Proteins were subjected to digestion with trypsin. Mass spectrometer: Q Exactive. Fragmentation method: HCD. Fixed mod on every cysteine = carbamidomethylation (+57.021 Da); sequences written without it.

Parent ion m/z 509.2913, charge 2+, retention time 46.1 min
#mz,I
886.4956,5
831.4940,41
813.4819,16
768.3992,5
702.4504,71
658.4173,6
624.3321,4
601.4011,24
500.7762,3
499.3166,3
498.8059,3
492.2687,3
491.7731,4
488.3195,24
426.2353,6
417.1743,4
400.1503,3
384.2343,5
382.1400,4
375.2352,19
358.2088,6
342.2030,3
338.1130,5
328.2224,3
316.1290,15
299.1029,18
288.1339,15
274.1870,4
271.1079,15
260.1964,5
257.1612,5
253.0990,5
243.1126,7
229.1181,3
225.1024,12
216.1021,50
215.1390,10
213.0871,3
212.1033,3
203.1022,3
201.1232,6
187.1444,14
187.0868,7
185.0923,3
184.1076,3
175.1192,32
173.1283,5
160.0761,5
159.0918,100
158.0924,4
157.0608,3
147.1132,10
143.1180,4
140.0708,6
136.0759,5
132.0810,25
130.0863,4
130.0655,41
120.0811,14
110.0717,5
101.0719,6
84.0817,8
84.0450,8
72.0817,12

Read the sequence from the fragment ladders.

The precursor, m/z 509.2913 with charge state 2+, has neutral mass 1016.568 Da.

y series from the C-terminal end, starting value H2O + H+ (19.018):
y1 175.1192: +156.1014 = R
y2 274.1870: +99.0678 = V
y3 375.2352: +101.0482 = T
y4 488.3195: +113.0843 = L/I
y5 601.4011: +113.0816 = L/I
y6 702.4504: +101.0493 = T
y7 831.4940: +129.0436 = E
Last y ion to MH+: 186.08 = W

b ions: N-terminus first, starting mass one proton (1.007):
b2 316.1290: +315.1217 = a gap that may be E + W (this step gives no order)
b3 417.1743: +101.0453 = T

The sequence assigned to this spectrum is WETLLTVR, and its computed mass is 1016.565 Da. Caveat: nothing in these steps tells L from I.

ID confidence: 99%
Ion assignments: 159.0918 is immonium W, 702.4504 is y6, 831.4940 is y7, 175.1192 is y1, 601.4011 is y5, 488.3195 is y4, 375.2352 is y3, 813.4819 is y7-18, 288.1339 is a2, 316.1290 is b2, 187.1444 is internal TL-28, 72.0817 is immonium V, 215.1390 is internal TL, 84.0450 is immonium E-18, 358.2088 is y3-17, 201.1232 is internal TV, 173.1283 is internal TV-28, 257.1612 is y2-17, 274.1870 is y2, 158.0924 is y1-17, 417.1743 is b3, 328.2224 is internal TLL, 500.7762 is prec-17^2